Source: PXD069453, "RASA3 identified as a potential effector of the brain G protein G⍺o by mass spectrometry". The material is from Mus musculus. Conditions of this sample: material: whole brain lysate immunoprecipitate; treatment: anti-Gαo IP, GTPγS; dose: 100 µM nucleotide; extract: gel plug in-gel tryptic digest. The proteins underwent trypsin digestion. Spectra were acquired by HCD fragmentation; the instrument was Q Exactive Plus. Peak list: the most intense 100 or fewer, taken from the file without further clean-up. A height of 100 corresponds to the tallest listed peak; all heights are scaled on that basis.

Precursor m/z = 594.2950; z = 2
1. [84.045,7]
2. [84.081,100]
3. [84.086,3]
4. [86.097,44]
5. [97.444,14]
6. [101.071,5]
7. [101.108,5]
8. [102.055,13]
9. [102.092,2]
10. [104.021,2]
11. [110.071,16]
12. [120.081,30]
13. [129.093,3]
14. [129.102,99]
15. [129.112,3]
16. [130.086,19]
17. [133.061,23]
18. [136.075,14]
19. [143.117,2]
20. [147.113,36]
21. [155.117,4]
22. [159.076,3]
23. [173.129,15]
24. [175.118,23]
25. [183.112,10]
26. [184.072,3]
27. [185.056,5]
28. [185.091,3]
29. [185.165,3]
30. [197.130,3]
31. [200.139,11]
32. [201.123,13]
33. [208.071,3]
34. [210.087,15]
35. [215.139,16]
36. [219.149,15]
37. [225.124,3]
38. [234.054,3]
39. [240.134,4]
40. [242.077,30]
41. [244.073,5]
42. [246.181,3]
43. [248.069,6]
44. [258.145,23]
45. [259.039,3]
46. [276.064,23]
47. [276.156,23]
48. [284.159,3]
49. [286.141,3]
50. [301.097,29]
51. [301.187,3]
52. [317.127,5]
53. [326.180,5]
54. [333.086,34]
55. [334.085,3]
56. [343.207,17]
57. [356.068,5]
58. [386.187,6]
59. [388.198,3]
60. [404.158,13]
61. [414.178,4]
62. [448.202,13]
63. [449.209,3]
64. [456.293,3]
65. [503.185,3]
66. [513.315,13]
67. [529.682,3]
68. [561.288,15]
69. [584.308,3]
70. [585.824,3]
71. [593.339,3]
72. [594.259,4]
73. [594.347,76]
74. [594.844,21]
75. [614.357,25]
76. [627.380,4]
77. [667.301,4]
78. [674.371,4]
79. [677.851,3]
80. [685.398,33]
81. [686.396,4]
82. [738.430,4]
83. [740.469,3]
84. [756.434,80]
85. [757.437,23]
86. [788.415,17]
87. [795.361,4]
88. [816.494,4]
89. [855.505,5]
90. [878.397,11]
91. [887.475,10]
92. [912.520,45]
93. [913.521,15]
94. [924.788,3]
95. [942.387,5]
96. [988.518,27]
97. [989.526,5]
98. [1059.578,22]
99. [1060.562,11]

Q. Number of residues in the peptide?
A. The peptide is 12 residues long.

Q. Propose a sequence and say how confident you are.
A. DC(cam)GVAATGLPAR, probability 0.99

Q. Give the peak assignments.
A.
* 86.10 = L/I immonium
* 129.11 = R immonium
* 175.12 = y1+
* 248.07 = a2+
* 276.06 = b2+
* 317.13 = internal-C(cam)GV
* 326.18 = y3-NH3+
* 333.09 = b3+
* 343.21 = y3+
* 456.29 = y4+
* 503.19 = b5+
* 513.32 = y5+
* 614.36 = y6+
* 685.40 = y7+
* 686.40 = y7+ isotope
* 738.43 = y8-H2O+
* 756.43 = y8+
* 757.44 = y8+ isotope
* 855.51 = y9+
* 912.52 = y10+
* 913.52 = y10+ isotope